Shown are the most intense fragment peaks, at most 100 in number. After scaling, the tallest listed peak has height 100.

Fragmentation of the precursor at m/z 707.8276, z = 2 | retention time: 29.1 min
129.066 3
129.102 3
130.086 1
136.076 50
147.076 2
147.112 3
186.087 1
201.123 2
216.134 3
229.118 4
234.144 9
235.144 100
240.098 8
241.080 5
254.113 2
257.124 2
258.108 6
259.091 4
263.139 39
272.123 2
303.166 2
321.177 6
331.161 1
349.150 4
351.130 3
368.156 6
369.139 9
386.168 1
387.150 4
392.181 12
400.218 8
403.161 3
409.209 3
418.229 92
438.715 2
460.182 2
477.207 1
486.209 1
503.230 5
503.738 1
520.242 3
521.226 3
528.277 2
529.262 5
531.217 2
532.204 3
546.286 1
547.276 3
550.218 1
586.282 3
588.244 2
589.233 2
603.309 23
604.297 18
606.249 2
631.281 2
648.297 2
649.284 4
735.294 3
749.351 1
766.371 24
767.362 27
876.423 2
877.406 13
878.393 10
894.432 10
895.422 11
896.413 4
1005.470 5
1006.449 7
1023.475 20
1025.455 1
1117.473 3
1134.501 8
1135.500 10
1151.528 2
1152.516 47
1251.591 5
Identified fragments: 147.112 = y1, 234.144 = y2, 321.177 = y3, 418.229 = y4, 546.286 = y5, 603.309 = y6, 766.371 = y7, 894.432 = y8, 1023.475 = y9, 1152.516 = y10, 1251.591 = y11, 263.139 = b2, 392.181 = b3, 521.226 = b4, 649.284 = b5, 129.102 = y1-18, 130.086 = y1-17, 216.134 = y2-18, 303.166 = y3-18, 400.218 = y4-18, 528.277 = y5-18, 529.262 = y5-17, 586.282 = y6-17, 749.351 = y7-17, 876.423 = y8-18, 877.406 = y8-17, 438.715 = y8-18^2, 1005.470 = y9-18, 1006.449 = y9-17, 503.230 = y9-18^2, 1134.501 = y10-18, 1135.500 = y10-17, 235.144 = a2, 186.087 = GQ internal, 201.123 = VE-28 internal, 229.118 = VE internal, 241.080 = EQ(deam)-18 internal, 254.113 = PSS-18 internal, 258.108 = Q(deam)Q internal, 259.091 = EQ(deam) internal, 272.123 = PSS internal, 349.150 = QYG internal, 369.139 = EQ(deam)Q-18 internal, 387.150 = EQ(deam)Q internal, 477.207 = QYGQ internal, 550.218 = EQ(deam)QY internal, 136.076 = Imm-Y
Sequence: YVEQ(deam)QYGQPSSK
Estimated probability: 85%
Alternative assignments: YVEQQ(deam)YGQPSSK (15%)
Formula: C62H91N15O23
Monoisotopic mass: 1413.6412 Da
Protein: Solute carrier organic anion transporter family member 1B1 (SLCO1B1, Q9Y6L6)
Residues: 362-373
Species: Homo sapiens

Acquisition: Taxon: Homo sapiens. Enzymatic digestion was performed using trypsin. Fragmentation by HCD.